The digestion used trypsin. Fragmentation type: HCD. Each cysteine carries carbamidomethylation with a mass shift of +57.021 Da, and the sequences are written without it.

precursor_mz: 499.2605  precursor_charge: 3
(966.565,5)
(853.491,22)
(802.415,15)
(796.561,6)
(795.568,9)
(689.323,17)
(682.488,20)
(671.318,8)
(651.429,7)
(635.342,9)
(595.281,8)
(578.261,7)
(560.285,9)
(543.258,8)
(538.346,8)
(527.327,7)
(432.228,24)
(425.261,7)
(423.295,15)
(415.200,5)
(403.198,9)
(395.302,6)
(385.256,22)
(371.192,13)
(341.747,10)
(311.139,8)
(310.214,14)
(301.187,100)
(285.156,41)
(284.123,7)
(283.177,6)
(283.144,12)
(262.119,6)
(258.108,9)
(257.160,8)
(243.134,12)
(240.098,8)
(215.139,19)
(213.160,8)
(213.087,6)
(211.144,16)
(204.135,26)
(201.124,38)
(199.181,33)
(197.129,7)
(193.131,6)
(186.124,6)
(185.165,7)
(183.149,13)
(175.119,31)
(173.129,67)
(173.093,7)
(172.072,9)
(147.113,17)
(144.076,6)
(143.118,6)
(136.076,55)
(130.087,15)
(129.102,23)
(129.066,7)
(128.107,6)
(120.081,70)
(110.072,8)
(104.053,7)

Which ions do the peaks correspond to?
immonium M at 104.053 | immonium F at 120.081 | y1-H2O at 129.102 | y1-NH3 at 130.087 | immonium Y at 136.076 | a2 at 144.076 | y1 at 147.113 | b2 at 172.072 | internal VL-CO at 185.165 | y2-H2O at 186.124 | y2 at 204.135 | internal VL at 213.160 | internal LE-CO at 215.139 | internal EQ-H2O at 240.098 | internal LE at 243.134 | a3 at 257.160 | internal EQ at 258.108 | internal FY-CO at 283.144 | y3-H2O at 283.177 | b3 at 285.156 | y3 at 301.187 | internal FY at 311.139 | internal LEQ at 371.192 | b4-NH3 at 415.200 | b4 at 432.228 | y5-NH3 at 543.258 | y5 at 560.285 | b5-NH3 at 578.261 | b5 at 595.281 | y6-H2O at 671.318 | y6 at 689.323 | y7 at 802.415

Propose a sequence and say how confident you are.
NGLFYVLEQMPGK (very high, 99%)